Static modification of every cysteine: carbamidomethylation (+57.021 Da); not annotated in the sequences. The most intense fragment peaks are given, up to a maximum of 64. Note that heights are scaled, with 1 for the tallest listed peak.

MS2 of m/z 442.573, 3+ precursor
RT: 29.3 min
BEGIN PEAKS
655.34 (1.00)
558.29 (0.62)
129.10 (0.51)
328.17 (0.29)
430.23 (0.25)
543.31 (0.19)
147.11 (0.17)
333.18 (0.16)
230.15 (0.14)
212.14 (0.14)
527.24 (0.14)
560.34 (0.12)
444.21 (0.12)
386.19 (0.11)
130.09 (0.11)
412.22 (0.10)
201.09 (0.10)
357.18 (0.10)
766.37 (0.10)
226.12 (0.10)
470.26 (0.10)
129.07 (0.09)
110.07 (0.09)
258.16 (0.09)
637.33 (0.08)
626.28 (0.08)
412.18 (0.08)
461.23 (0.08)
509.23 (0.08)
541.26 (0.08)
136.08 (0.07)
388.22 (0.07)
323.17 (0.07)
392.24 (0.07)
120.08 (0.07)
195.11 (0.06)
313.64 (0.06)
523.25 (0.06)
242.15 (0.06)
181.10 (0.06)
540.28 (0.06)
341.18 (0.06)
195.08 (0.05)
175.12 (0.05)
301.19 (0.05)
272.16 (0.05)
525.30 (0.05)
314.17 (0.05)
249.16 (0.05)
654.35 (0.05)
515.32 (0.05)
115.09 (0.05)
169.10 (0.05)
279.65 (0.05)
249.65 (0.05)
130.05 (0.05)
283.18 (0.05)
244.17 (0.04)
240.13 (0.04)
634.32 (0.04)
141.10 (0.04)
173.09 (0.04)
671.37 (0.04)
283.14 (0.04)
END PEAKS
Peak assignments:
129.10: y1-H2O
130.09: y1-NH3
147.11: y1
173.09: internal AE-CO
195.11: internal PP
201.09: internal AE
212.14: b2-H2O
226.12: internal QP
230.15: b2
242.15: internal LQ
272.16: b5++
279.65: y5++
283.14: internal PQG
283.18: b3-H2O
301.19: b3
314.17: internal AEL
323.17: internal QPP
328.17: y6++
333.18: y3
412.18: internal PQGE
412.22: b4-H2O
430.23: b4
444.21: y4-NH3
461.23: y4
509.23: internal PPQGE
515.32: a5
525.30: b5-H2O
540.28: y5-H2O
541.26: y5-NH3
543.31: b5
558.29: y5
637.33: y6-H2O
654.35: b6-NH3
655.34: y6
671.37: b6
766.37: y7-NH3
Putative peptide: TKAELQPPQGEK [0.99]
Modified residues: none | Theoretical neutral mass: 1324.6987 Da | Bond coverage: 9 of 11 | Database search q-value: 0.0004 | Neutral mass: 1324.697 Da | Residues the ladder does not order: T1-K2, G10-E11

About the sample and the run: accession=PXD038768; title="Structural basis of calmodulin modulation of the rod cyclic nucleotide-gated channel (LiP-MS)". The biological source of the sample is Bos taurus. Rod outer segments in LiP buffer, calmodulin titration, 5 min proteinase K or water, boiled, deoxycholate, TCEP/iodoacetamide, trypsin/Lys-C, C18 cleanup; Easy-nLC 1200 C18 120 min gradient, Orbitrap Exploris 480, 41-window DIA; pooled DDA for library. Conditions of this sample: material: rod outer segment membranes. Proteolysis: trypsin. Data were collected with HCD fragmentation on Orbitrap Exploris 480.